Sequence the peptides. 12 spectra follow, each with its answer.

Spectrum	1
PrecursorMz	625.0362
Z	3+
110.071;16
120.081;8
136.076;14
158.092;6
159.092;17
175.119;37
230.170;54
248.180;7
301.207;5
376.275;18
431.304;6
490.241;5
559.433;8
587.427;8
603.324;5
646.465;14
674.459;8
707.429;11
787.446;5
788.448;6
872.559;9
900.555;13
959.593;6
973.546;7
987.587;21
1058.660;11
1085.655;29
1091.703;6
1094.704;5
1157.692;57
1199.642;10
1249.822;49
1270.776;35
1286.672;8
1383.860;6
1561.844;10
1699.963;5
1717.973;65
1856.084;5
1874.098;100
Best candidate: [TMT6plex]-K[TMT6plex]SPESVALIWER
ID confidence: 99%
PTMs: a TMT 6/10/11-plex tag on the N-terminus and a TMT 6/10/11-plex tag on K1; Elemental formula: C80[13C]8H143N19[15N]2O23; Calculated monoisotopic mass: 1872.0875 Da
Annotation: 158.09 y1-NH3, 159.09 Imm-W, 175.12 y1, 230.17 cleaved tag, 490.24 y3, 559.43 a1, 587.43 b1, 603.32 y4, 646.47 a2, 674.46 b2, 787.45 y6, 872.56 a4, 900.56 b4, 959.59 a5, 973.55 y8, 987.59 b5, 1157.69 b7, 1199.64 y10, 1270.78 b8, 1286.67 y11, 1383.86 b9

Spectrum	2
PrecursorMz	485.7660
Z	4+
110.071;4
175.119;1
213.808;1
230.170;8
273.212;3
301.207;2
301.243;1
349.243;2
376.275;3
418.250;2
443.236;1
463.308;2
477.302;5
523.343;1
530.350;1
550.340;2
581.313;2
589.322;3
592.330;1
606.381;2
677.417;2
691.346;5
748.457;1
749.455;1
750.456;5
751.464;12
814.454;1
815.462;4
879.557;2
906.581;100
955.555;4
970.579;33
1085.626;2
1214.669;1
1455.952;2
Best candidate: [TMT6plex]-MLDHEGK[TMT6plex]EVPGNR
ID confidence: 90%
PTMs: a TMT 6/10/11-plex tag on the N-terminus and a TMT 6/10/11-plex tag on K7; Elemental formula: C77[13C]8H140N22[15N]2O25S; Calculated monoisotopic mass: 1939.0351 Da
Annotation: 110.07 Imm-H, 175.12 y1, 230.17 cleaved tag, 443.24 y4, 589.32 b3, 1085.63 y8, 1214.67 y9

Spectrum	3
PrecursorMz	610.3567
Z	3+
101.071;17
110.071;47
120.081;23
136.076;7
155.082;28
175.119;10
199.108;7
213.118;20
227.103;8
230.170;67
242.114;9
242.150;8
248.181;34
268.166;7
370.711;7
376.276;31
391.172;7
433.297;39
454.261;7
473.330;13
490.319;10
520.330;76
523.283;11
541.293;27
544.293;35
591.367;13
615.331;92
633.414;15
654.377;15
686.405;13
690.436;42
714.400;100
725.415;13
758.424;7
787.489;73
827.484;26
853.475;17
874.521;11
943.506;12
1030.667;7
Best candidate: [TMT6plex]-NAEAVLQSPGLSGK[TMT6plex]
ID confidence: 99%
PTMs: a TMT 6/10/11-plex tag on the N-terminus and a TMT 6/10/11-plex tag on K14; Elemental formula: C74[13C]8H139N19[15N]2O25; Calculated monoisotopic mass: 1828.0460 Da
Annotation: 101.07 Imm-Q, 155.08 int(PG), 230.17 cleaved tag, 242.11 int(SPG), 242.15 int(LQ), 268.17 int(PGL), 376.28 y1, 433.30 y2, 520.33 y3, 544.29 b3, 615.33 b4, 633.41 y4, 686.41 a5, 690.44 y5, 714.40 b5, 787.49 y6, 827.48 b6, 874.52 y7

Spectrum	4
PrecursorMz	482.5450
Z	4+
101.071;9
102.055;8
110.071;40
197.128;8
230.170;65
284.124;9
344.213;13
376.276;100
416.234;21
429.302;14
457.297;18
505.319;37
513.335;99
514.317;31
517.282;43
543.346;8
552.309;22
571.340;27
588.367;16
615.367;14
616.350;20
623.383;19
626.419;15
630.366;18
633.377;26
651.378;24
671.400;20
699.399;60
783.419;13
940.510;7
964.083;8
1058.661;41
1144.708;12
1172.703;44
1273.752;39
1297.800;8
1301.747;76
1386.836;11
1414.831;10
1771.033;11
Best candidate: [TMT6plex]-ADTIAK[TMT6plex]NELHK[TMT6plex]
ID confidence: 99%
PTMs: a TMT 6/10/11-plex tag on the N-terminus, a TMT 6/10/11-plex tag on K6 and a TMT 6/10/11-plex tag on K11; Elemental formula: C77[13C]12H150N19[15N]3O24; Calculated monoisotopic mass: 1926.1507 Da
Annotation: 102.06 Imm-E, 110.07 Imm-H, 230.17 cleaved tag, 376.28 y1, 416.23 b2, 429.30 int(AK[TMT6plex]), 513.34 y2, 517.28 b3, 543.35 int(AK[TMT6plex]N), 626.42 y3, 630.37 b4, 651.38 b8²⁺, 699.40 b9-NH3²⁺, 964.08 prec²⁺, 1058.66 b6, 1144.71 a7, 1172.70 b7, 1273.75 a8, 1297.80 y7, 1301.75 b8, 1386.84 a9, 1414.83 b9

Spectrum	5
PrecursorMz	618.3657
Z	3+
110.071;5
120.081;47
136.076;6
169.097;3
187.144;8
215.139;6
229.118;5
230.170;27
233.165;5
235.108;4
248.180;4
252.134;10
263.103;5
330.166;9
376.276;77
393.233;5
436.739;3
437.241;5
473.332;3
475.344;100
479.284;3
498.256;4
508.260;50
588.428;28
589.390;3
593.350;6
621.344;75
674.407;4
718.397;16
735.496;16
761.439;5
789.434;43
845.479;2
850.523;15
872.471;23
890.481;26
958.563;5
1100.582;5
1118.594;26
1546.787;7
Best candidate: [TMT6plex]-YDLPATIDFIVK[TMT6plex]
ID confidence: 99%
PTMs: a TMT 6/10/11-plex tag on the N-terminus and a TMT 6/10/11-plex tag on K12; Elemental formula: C83[13C]8H143N15[15N]2O23; Calculated monoisotopic mass: 1852.0752 Da
Annotation: 120.08 Imm-F, 136.08 Imm-Y, 169.10 int(PA), 187.14 int(TI-CO), 215.14 int(TI), 229.12 int(DL), 230.17 cleaved tag, 235.11 int(DF-CO), 263.10 int(DF), 330.17 int(TID), 376.28 y1, 393.23 b1, 475.34 y2, 498.26 int(PATID), 508.26 b2, 588.43 y3, 593.35 a3, 621.34 b3, 718.40 b4, 735.50 y4, 761.44 a5, 789.43 b5, 850.52 y5, 872.47 b6-H2O, 890.48 b6, 1100.58 b8-H2O, 1118.59 b8

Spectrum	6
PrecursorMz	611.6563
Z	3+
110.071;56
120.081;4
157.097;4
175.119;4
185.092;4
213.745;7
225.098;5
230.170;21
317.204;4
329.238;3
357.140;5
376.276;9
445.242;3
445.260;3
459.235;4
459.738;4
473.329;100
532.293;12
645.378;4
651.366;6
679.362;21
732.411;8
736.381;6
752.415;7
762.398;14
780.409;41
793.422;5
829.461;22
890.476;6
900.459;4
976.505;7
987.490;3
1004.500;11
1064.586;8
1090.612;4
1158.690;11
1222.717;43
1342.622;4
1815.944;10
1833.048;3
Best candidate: [TMT6plex]-SQSFTHSPSGDPK[TMT6plex]
ID confidence: 99%
PTMs: a TMT 6/10/11-plex tag on the N-terminus and a TMT 6/10/11-plex tag on K13; Elemental formula: C74[13C]8H127N19[15N]2O26; Calculated monoisotopic mass: 1831.9470 Da
Annotation: 110.07 Imm-H, 120.08 Imm-F, 157.10 int(SP-CO), 185.09 int(SP), 225.10 int(HS), 230.17 cleaved tag, 317.20 b1, 357.14 int(PSGD), 376.28 y1, 445.26 b2, 459.24 b6²⁺, 459.74 b6²⁺ isotope, 473.33 y2, 532.29 b3, 645.38 y4, 651.37 a4, 679.36 b4, 732.41 y5, 752.42 a5, 762.40 b5-H2O, 780.41 b5, 829.46 y6, 976.51 a7, 1004.50 b7, 1342.62 b11-H2O

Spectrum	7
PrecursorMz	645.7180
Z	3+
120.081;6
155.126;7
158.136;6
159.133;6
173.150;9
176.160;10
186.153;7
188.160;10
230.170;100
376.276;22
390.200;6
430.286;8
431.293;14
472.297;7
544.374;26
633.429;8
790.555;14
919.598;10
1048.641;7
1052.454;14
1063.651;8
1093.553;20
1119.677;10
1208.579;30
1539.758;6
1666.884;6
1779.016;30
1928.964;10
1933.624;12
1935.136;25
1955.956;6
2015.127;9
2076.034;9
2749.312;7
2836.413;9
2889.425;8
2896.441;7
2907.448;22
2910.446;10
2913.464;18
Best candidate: [TMT6plex]-LEVSVDSDQK[TMT6plex]K[TMT6plex]
ID confidence: 90%
PTMs: a TMT 6/10/11-plex tag on the N-terminus, a TMT 6/10/11-plex tag on K10 and a TMT 6/10/11-plex tag on K11; Elemental formula: C76[13C]12H150N17[15N]3O27; Calculated monoisotopic mass: 1934.1293 Da
Annotation: 230.17 cleaved tag, 376.28 y1, 431.29 y3²⁺, 472.30 b2, 1063.65 y5, 1935.14 prec

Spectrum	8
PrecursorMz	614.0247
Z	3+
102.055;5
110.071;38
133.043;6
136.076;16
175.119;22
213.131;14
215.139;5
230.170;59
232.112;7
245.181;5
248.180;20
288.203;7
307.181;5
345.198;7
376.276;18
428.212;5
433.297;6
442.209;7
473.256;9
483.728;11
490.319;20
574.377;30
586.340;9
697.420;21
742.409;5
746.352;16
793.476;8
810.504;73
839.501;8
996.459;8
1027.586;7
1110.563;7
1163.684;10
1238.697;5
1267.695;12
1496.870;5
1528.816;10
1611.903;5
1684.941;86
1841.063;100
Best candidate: [TMT6plex]-DGAIC[Carbamidomethyl]YK[TMT6plex]PTK[TMT6plex]
ID confidence: 90%
PTMs: a TMT 6/10/11-plex tag on the N-terminus, carbamidomethylation on C5, a TMT 6/10/11-plex tag on K7 and a TMT 6/10/11-plex tag on K10; Elemental formula: C74[13C]12H141N16[15N]3O22S; Calculated monoisotopic mass: 1839.0533 Da
Annotation: 133.04 Imm-C(cam), 136.08 Imm-Y, 230.17 cleaved tag, 345.20 b1, 376.28 y1, 473.26 b3, 574.38 y3, 586.34 b4

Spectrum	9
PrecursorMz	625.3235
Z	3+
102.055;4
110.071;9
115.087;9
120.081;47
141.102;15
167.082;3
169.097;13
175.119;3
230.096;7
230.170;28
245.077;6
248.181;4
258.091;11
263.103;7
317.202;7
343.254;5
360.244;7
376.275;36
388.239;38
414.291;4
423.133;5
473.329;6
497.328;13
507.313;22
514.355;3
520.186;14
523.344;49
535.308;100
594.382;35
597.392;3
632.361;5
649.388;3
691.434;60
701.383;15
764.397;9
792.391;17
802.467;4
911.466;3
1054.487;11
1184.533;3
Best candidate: [TMT6plex]-SAFPC[Carbamidomethyl]FDEPAFK[TMT6plex]
ID confidence: 99%
PTMs: a TMT 6/10/11-plex tag on the N-terminus, carbamidomethylation on C5 and a TMT 6/10/11-plex tag on K12; Elemental formula: C82[13C]8H130N16[15N]2O23S; Calculated monoisotopic mass: 1872.9486 Da
Annotation: 102.06 Imm-E, 120.08 Imm-F, 141.10 int(PA-CO), 169.10 int(PA), 230.10 int(PC[Carbamidomethyl]-CO), 230.17 cleaved tag, 245.08 int(DE), 258.09 int(PC[Carbamidomethyl]), 263.10 int(FD), 317.20 b1, 360.24 a2, 376.28 y1, 388.24 b2, 423.13 int(C[Carbamidomethyl]FD), 507.31 a3, 520.19 int(PC[Carbamidomethyl]FD), 523.34 y2, 535.31 b3, 594.38 y3, 632.36 b4, 691.43 y4, 764.40 a5, 792.39 b5, 802.47 y5-H2O, 1054.49 b7

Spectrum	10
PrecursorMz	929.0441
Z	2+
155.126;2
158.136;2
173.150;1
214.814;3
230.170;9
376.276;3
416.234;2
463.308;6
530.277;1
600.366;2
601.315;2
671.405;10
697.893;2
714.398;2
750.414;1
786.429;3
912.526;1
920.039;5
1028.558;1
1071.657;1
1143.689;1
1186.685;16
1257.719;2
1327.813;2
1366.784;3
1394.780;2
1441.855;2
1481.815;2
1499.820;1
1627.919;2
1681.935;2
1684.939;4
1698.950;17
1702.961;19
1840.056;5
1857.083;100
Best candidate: [TMT6plex]-GENALK[TMT6plex]DAHSK[TMT6plex]
ID confidence: 99%
PTMs: a TMT 6/10/11-plex tag on the N-terminus, a TMT 6/10/11-plex tag on K6 and a TMT 6/10/11-plex tag on K11; Elemental formula: C72[13C]12H140N19[15N]3O24; Calculated monoisotopic mass: 1856.0724 Da
Annotation: 230.17 cleaved tag, 376.28 y1, 416.23 b2, 463.31 y2, 530.28 b3, 600.37 y3, 601.32 b4, 671.41 y4, 697.89 b9²⁺, 714.40 b5, 786.43 y5, 920.04 prec-H2O²⁺, 1071.66 b6, 1143.69 y6, 1186.69 b7, 1257.72 b8, 1327.81 y8, 1366.78 a9, 1394.78 b9, 1441.86 y9, 1481.82 b10, 1857.08 prec

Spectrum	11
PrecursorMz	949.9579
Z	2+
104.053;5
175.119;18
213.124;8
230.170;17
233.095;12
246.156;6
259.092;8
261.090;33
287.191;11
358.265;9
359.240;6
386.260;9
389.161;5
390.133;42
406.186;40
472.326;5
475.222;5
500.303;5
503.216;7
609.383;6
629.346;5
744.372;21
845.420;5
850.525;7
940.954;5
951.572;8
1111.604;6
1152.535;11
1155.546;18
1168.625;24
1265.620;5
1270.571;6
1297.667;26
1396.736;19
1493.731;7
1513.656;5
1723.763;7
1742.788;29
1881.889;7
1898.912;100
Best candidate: [TMT6plex]-GVNEDTYSGILDC[Carbamidomethyl]AR
ID confidence: 99%
PTMs: a TMT 6/10/11-plex tag on the N-terminus and carbamidomethylation on C13; Elemental formula: C76[13C]4H128N21[15N]O29S; Calculated monoisotopic mass: 1897.9043 Da
Annotation: 175.12 y1, 230.17 cleaved tag, 246.16 y2, 287.19 b1, 358.27 a2, 386.26 b2, 389.16 y3-NH3, 406.19 y3, 500.30 b3, 629.35 b4, 744.37 b5, 845.42 b6, 940.95 prec-H2O²⁺, 1152.54 b9, 1155.55 y10, 1265.62 b10, 1270.57 y11, 1493.73 b12, 1513.66 y13, 1898.91 prec

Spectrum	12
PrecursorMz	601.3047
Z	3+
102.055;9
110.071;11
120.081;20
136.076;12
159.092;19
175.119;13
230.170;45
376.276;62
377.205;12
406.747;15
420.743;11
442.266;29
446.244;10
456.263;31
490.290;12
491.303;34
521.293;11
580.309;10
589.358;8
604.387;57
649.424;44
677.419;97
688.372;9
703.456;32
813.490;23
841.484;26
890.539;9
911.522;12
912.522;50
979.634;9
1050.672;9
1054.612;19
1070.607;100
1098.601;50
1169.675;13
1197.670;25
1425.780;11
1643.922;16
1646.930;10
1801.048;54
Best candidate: [TMT6plex]-M[Oxidation]LVNENFEEYLR
ID confidence: 90%
PTMs: a TMT 6/10/11-plex tag on the N-terminus and oxidation on M1; Elemental formula: C77[13C]4H125N18[15N]O25S; Calculated monoisotopic mass: 1800.8919 Da
Annotation: 102.06 Imm-E, 120.08 Imm-F, 136.08 Imm-Y, 175.12 y1, 230.17 cleaved tag, 377.21 b1, 490.29 b2, 580.31 y4, 589.36 b3

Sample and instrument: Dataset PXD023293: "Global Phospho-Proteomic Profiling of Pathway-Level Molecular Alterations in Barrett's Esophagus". The sample analysed here came from Homo sapiens. Protease for the digest: trypsin. Data were collected on Q Exactive HF-X. Note that fragments of known charge are reported as if singly charged.